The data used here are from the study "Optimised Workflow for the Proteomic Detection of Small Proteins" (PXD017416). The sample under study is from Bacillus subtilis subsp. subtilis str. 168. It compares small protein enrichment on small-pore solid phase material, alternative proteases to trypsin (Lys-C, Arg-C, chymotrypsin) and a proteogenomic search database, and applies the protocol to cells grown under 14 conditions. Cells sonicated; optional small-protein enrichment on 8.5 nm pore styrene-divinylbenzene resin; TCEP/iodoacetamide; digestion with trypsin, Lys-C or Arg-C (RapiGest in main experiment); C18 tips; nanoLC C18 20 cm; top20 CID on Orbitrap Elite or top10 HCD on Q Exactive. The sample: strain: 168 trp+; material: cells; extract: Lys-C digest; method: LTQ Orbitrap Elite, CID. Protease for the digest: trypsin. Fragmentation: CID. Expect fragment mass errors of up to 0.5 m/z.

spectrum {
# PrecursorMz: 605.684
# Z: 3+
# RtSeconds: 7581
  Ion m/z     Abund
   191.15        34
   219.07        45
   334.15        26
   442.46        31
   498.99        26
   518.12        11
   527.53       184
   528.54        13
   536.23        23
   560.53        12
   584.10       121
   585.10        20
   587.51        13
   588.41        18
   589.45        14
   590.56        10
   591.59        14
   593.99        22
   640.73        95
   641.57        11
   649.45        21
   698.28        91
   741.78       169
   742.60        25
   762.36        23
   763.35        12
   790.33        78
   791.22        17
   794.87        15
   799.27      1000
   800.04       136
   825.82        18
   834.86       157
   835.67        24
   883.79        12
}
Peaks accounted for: y8++ 442.46, y9++ 498.99, y10++ 527.53, y11++ 584.10, y12++ 640.73, y13++ 698.28, y14++ 741.78, y15++ 799.27, b2 219.07, b3 334.15, b5 536.23, b6 649.45, b7 762.36, a2 191.15, b16++ or y16++ 834.86, b7 isotope 763.35
Top hit: FADSDLIGLPIRITVGK
Match confidence: 0.99
Alternative assignments: none
Elemental formula: C83H139N21O24
Bond coverage: 8 of 16
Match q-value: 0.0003
Protein: Proline--tRNA ligase (proS, O31755)
Stretches of unproven order: F1-A2, P10-K17